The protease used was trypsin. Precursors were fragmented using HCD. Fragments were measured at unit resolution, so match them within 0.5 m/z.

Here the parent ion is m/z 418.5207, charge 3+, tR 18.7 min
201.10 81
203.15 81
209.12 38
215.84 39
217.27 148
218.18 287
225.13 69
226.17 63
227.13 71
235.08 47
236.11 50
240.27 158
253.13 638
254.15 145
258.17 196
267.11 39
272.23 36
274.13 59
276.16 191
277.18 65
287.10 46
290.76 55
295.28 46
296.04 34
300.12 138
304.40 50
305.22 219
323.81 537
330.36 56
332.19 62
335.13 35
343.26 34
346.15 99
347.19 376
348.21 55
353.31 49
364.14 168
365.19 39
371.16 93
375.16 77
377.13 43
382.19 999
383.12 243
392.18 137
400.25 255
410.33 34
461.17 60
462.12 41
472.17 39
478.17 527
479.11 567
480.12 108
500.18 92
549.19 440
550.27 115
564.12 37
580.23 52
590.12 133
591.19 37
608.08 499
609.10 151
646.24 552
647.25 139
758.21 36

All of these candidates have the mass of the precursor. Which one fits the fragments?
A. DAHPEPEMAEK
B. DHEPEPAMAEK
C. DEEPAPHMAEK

B
Tally of matched b and y ions: 7 for A, 13 for B and 4 for C.

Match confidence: firm, 99%
Annotated peaks: {"225.13": "a2", "240.27": "b4++", "253.13": "b2", "258.17": "y2-H2O", "276.16": "y2", "323.81": "y6++", "347.19": "y3", "364.14": "b3-H2O", "365.19": "b3-H2O isotope", "382.19": "b3", "383.12": "b3 isotope", "478.17": "y4", "479.11": "b4", "480.12": "b4 isotope", "549.19": "y5", "550.27": "y5 isotope", "590.12": "b5-H2O", "591.19": "b5-H2O isotope", "608.08": "b5", "609.10": "b5 isotope", "646.24": "y6", "647.25": "y6 isotope"}